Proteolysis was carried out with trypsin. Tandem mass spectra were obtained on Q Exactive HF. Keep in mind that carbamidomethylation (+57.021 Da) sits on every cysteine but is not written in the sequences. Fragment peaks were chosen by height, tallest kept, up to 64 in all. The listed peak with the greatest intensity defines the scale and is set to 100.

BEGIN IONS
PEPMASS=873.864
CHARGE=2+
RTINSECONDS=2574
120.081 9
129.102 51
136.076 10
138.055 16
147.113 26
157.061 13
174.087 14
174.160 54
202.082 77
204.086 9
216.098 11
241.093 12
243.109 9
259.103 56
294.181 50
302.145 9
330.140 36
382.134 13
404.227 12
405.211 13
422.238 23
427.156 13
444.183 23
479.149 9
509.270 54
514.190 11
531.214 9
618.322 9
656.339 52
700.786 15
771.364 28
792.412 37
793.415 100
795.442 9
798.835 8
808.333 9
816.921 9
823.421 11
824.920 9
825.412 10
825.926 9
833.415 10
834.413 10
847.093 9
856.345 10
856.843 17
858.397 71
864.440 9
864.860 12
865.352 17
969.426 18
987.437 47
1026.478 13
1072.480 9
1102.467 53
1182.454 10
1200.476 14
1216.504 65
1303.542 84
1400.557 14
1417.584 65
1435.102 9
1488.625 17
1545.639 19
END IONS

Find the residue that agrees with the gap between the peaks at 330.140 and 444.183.
The difference is 114.043, which corresponds to asparagine (N), residue mass 114.043.

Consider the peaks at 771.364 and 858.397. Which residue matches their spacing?
The gap comes to 87.033. The residue that fits is serine (S), residue mass 87.032.

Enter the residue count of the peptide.
A total of 16 residues.

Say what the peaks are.
147.11 y1 +K; 294.18 y2 +F; 422.24 y3 +Q; 509.27 y4 +S; 656.34 y5 +F; 771.36 y6 +D; 858.40 y7 +S; 987.44 y8 +E; 1102.47 y9 +D; 1216.50 y10 +N; 1303.54 y11 +S; 1417.58 y12 +N; 1488.63 y13 +A; 1545.64 y14 +G; 202.08 b2 +NS; 259.10 b3 +G; 330.14 b4 +A; 444.18 b5 +N; 531.21 b6 +S; 129.10 y1-18; 404.23 y3-18; 405.21 y3-17; 969.43 y8-18; 1400.56 y12-17; 700.79 y12-17^2+; 808.33 y15-17^2+; 241.09 b3-18; 427.16 b5-17; 514.19 b6-17; 174.09 a2; 302.15 a4; 864.86 precursor-18^2+; 865.35 precursor-17^2+; 216.10 int SQ; 243.11 int GAN; 120.08 F immonium

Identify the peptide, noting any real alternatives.
#1 NSGANSNDESDFSQFK | 0.99

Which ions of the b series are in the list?
b2, b3, b4, b5 and b6.

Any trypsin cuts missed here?
Missed cleavages: none.

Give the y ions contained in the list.
y1, y2, y3, y4, y5, y6, y7, y8, y9, y10, y11, y12, y13 and y14.